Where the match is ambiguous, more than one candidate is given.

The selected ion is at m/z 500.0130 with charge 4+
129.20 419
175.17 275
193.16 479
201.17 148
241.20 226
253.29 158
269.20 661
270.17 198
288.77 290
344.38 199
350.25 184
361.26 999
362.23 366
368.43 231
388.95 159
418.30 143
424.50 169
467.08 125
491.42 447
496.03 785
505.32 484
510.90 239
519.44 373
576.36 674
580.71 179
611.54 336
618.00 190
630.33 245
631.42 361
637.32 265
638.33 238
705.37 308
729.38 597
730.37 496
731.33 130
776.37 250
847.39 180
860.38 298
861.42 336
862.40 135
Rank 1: KELEVHTEALAAEASKDR (99%)
PTMs: none
Share of listed intensity explained: 36%
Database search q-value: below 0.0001
Species: Homo sapiens
Fragment assignments: 175.17 (y_1 +R); 418.30 (y_3 +KD); 505.32 (y_4 +S); 253.29 (y_4++); 576.36 (y_5 +A); 288.77 (y_5++); 705.37 (y_6 +E); 776.37 (y_7 +A); 388.95 (y_7++); 847.39 (y_8 +A); 424.50 (y_8++); 631.42 (y_12++); 467.08 (y_13+++ +H); 519.44 (b_9++); 611.54 (b_11++ +LA); 241.20 (b_2-NH3); 580.71 (y_11++ or y_16+++)

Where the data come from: The sample derives from Homo sapiens. Sample details: strain: HEK; material: cell lysate; extract: GFP-Trap immunoprecipitation, on-bead trypsin/LysC digest; time: 2 days after transfection. The sample was digested using trypsin. Data were collected with HCD fragmentation on Orbitrap Fusion. Low-resolution MS/MS; allow 0.5 m/z on fragment masses.